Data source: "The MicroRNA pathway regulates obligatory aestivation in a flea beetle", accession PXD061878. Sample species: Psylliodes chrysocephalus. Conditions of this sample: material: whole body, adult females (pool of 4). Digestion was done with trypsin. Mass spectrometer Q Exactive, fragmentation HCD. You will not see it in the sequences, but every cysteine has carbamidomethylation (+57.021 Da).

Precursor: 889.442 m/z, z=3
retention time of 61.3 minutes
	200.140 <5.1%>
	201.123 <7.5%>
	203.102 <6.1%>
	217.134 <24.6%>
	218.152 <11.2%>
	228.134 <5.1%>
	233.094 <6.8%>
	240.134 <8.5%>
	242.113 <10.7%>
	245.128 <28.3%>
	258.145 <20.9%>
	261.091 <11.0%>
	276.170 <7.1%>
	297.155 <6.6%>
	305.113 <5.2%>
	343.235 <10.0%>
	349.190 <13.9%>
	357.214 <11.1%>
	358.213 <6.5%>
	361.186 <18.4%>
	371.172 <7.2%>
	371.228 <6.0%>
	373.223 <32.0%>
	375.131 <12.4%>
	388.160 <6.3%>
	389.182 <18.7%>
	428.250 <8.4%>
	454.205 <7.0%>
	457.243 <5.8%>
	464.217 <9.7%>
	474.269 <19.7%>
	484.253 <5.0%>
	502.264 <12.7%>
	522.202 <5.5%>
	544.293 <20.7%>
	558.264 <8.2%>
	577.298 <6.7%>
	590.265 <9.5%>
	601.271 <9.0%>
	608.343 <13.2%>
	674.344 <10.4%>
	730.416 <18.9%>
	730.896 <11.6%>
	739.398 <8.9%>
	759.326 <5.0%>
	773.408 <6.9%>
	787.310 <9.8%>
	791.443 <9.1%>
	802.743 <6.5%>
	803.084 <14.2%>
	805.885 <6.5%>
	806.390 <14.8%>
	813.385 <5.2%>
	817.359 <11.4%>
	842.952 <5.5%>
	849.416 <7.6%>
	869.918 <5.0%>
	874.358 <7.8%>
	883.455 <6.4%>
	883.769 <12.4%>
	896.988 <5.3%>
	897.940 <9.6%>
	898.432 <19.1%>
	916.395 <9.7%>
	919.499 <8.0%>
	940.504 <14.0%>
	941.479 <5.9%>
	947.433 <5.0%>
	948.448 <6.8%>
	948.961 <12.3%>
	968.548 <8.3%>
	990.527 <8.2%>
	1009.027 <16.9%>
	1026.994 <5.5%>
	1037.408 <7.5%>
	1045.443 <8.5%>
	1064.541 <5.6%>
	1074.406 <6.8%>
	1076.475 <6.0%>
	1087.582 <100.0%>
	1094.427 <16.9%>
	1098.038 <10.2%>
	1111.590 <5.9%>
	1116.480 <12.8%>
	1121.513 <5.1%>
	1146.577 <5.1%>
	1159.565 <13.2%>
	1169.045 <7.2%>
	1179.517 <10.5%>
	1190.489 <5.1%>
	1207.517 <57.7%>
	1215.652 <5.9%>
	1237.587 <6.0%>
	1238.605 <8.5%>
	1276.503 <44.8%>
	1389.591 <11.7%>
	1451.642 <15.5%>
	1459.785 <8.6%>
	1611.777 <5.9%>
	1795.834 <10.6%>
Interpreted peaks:
y2-H2O	200.140
y2-NH3	201.123
internal PF-CO	217.134
y2	218.152
a2	233.094
internal PF	245.128
b2	261.091
internal FK	276.170
internal PAQ	297.155
y3	349.190
internal LPF	358.213
internal PFK	373.223
b3	375.131
internal HSY	388.160
y4	464.217
b4	522.202
y10 2+	544.293
y5	577.298
y11 2+	608.343
y13 2+	730.416
a6	759.326
y7-H2O	773.408
b6	787.310
y7	791.443
y21 3+	802.743
y21 3+ iso1	803.084
b7	874.358
p-H2O 3+	883.455
p-NH3 3+	883.769
y16 2+	896.988
y8	919.499
y17 2+	940.504
y9	990.527
y18 2+	1009.027
b8	1037.408
y19-NH3 2+	1064.541
y10	1087.582
b9	1094.427
y20 2+	1146.577
b20 2+	1159.565
a10	1179.517
b10-NH3	1190.489
b10	1207.517
b12	1451.642
y13	1459.785
Top candidate: MENFQHSYGLPFKPAQTLLDMAK
Confidence: secure
Could also be: none
Intensity explained: 54%
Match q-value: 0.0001
Protein match: Trifunctional enzyme subunit alpha, mitochondrial (PSYICH_LOCUS4018, A0A9P0CMP8)
Residues: 727-749
Residues the ladder does not order: M1-E2, P11-F12, T17-L18, A22-K23